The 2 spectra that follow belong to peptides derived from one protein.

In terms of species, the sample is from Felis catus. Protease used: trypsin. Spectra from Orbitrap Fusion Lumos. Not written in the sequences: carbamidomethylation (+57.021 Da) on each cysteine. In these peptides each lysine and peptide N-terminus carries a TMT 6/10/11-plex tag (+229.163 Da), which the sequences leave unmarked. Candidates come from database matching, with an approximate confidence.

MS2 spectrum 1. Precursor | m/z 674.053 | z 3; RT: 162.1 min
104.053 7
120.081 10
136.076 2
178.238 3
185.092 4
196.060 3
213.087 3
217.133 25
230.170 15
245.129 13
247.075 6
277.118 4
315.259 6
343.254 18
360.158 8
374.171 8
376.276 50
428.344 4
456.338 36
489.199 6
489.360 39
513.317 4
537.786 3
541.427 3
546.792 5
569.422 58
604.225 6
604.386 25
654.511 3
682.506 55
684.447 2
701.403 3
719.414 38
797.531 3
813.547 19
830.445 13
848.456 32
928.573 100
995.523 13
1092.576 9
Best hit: LIILMDPFEDDLK
Assignment confidence: very strong
Fragment ions:
928.573: b6
569.422: b3
682.506: b4
376.276: y1
489.360: y2
719.414: y4
456.338: b2
848.456: y5
604.386: y3
217.133: PF-28 internal
813.547: b5
343.254: b1
230.170: cleaved tag
995.523: y6
245.129: PF internal
830.445: y5-18
120.081: imm F
1092.576: y7
360.158: LMD internal
374.171: PFE internal
104.053: imm M
247.075: MD internal
604.225: PFEDD internal
315.259: a1
489.199: DPFE internal
546.792: y7^2
277.118: FE internal
185.092: DP-28 internal
428.344: a2
701.403: y4-18
654.511: a4
541.427: a3
537.786: y7-18^2
213.087: DP internal

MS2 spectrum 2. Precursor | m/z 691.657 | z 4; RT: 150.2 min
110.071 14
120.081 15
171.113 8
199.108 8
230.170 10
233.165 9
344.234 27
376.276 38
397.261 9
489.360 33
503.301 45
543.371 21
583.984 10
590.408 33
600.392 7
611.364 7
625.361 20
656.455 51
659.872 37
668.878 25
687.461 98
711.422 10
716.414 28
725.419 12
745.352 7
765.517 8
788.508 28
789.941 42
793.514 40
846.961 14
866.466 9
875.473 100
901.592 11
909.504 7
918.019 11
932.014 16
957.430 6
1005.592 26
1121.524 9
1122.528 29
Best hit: SILLHPDPFSIENGLLTPTLK
Assignment confidence: very strong
Fragment ions:
875.473: b14^2
687.461: y4
656.455: b4
503.301: b7^2
789.941: b12^2
793.514: b5
376.276: y1
659.872: b10-18^2
590.408: y3
489.360: y2
716.414: b11-18^2
788.508: y5
344.234: y4^2
1005.592: b7
668.878: b10^2
543.371: b3
625.361: b9^2
932.014: b15^2
120.081: imm F
846.961: b13^2
110.071: imm H
725.419: b11^2
901.592: y6
230.170: cleaved tag
866.466: b14-18^2
397.261: b5^2
171.113: GL internal
765.517: a5
199.108: TP internal

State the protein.
Long-chain-fatty-acid--CoA ligase (ACSL5, A0ABI7W132).

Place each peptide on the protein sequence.
LIILMDPFEDDLK (261-273), SILLHPDPFSIENGLLTPTLK (693-713).

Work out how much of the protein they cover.
The peptides include 34 of the 736 residues of the protein (5%).